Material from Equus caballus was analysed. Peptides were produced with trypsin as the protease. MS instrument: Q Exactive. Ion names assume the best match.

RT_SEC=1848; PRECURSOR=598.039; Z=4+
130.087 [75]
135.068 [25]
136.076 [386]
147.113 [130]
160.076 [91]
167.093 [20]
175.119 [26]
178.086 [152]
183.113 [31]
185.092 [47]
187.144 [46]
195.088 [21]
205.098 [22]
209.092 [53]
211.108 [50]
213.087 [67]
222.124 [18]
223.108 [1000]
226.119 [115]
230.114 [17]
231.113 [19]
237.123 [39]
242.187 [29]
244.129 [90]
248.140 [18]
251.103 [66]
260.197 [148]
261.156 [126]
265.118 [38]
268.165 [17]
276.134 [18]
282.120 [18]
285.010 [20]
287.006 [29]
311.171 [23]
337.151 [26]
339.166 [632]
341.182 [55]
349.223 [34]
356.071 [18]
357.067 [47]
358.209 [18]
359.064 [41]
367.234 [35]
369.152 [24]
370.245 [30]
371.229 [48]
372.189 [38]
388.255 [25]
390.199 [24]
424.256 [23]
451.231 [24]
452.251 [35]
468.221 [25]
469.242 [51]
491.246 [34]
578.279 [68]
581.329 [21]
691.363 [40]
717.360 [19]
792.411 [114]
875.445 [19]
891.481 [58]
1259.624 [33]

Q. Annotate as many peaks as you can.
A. y1 = 147.113, y2 = 261.156, y3 = 390.199, y4 = 491.246, y5 = 578.279, y6 = 691.363, y7 = 792.411, y8 = 891.481, y12 = 1259.624, b2 = 251.103, y1-NH3 = 130.087, y2-NH3 = 244.129, y3-H2O = 372.189, y4-H2O++ = 237.123, a2 = 223.108, internal GH-CO = 167.093, internal PD-CO = 185.092, internal GH = 195.088, internal PD = 213.087, internal QF-CO = 248.140, internal TY = 265.118, internal QF = 276.134, internal SGH = 282.120, internal PDK = 341.182, internal SSGH = 369.152, internal PDKQ = 469.242, internal PDKQFT = 717.360, imm. Y = 136.076

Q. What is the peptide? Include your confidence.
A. SYPDKQFTYSSGHVTLSTENK (confident)

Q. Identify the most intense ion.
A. The m/z 223.108 peak is a2, meaning the first 2 residues (SY), charge 1+, minus CO.

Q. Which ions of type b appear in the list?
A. b2.

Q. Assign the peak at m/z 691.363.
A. You are looking at y6 at m/z 691.363, which corresponds to the last 6 residues (LSTENK), charge 1+.

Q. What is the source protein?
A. Complement C5 (C5, A0A9L0RMF3), residues 58 to 78.